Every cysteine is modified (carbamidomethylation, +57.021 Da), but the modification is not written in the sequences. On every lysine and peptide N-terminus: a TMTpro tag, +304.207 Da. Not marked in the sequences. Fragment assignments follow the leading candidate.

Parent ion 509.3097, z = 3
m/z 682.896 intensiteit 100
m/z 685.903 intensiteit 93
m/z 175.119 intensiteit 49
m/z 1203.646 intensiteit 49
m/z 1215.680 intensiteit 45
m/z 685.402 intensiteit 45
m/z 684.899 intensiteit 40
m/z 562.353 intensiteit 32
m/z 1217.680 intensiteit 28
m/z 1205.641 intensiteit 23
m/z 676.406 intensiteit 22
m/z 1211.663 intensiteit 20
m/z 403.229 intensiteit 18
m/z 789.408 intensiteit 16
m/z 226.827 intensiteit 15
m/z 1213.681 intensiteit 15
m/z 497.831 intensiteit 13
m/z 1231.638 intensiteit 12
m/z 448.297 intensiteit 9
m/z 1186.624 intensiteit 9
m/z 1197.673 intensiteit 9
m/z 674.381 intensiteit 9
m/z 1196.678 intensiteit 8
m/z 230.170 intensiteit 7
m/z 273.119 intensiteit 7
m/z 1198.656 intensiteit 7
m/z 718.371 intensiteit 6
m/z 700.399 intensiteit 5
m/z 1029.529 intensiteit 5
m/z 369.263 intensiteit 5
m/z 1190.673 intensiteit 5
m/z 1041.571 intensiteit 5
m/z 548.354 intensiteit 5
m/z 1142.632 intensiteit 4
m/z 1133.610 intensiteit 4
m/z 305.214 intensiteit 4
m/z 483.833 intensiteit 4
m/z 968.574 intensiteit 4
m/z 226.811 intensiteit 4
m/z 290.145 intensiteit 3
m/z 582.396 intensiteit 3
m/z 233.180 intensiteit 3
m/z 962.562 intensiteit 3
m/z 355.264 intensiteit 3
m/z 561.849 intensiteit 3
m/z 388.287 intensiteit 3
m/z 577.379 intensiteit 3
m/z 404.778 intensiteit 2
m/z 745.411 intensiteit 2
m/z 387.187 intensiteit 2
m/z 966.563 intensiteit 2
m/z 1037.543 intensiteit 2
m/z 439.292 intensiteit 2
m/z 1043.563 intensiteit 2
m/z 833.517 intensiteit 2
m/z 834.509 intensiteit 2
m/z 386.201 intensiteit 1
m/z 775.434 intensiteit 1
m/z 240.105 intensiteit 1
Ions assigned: y1 175.119, y2-17 273.119, y2 290.145, tag ion 305.214, b1^2+ 369.263, y3-17 386.201, int. ASVE 387.187, y3 403.229, b2^2+ 404.778, b3-18^2+ 439.292, b3^2+ 448.297, b4^2+ 497.831, b5^2+ 562.353, b7^2+ 676.406, y6 718.371, y7 789.408
Peptide call: KASVEIDR, 0.99
Mods: only the fixed ones | Bond coverage: 7 of 7 | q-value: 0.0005 | Precursor neutral mass: 1524.907 Da

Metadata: Proteins were cut into peptides with trypsin. Which instrument? Orbitrap Fusion Lumos.